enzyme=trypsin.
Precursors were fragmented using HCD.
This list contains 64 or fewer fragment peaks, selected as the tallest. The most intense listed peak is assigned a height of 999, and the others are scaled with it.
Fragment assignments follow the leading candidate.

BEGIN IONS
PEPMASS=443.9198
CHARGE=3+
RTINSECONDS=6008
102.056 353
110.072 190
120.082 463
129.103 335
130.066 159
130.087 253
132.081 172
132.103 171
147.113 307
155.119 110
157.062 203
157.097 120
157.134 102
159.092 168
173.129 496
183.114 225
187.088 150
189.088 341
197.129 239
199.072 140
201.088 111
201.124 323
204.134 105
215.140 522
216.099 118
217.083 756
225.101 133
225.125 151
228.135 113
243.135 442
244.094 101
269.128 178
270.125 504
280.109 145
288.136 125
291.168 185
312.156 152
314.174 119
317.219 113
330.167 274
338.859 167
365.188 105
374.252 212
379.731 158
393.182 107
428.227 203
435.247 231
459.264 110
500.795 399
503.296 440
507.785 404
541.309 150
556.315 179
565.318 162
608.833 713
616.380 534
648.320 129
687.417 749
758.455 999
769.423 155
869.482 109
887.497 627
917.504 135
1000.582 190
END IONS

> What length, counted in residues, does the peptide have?
12 residues in total.

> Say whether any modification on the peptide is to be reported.
Yep: deamidation on Q9.

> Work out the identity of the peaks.
y7	758.455
int SE	217.083
y6	687.417
y11(2+)	608.833
y8	887.497
y5	616.380
int EL-CO	215.140
a2	173.129
int EL	243.135
y4	503.296
y9(2+)	500.795
immonium E	102.056
int SE-CO	189.088
y1-H2O	129.103
b2	201.124
y1	147.113
b3	330.167
y1-NH3	130.087
y8-H2O(2+)	435.247
b2-H2O	183.114
y3	374.252
y9	1000.582
y10-H2O(2+)	556.315
y10(2+)	565.318
y7(2+)	379.731
b3-H2O	312.156
int EL-H2O	225.125
int SE-H2O	199.072
int LEA	314.174
int EA	201.088
y8-H2O	869.482

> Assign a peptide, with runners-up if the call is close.
LSELEAALQ[+0.9840]RAK
How sure: 0.99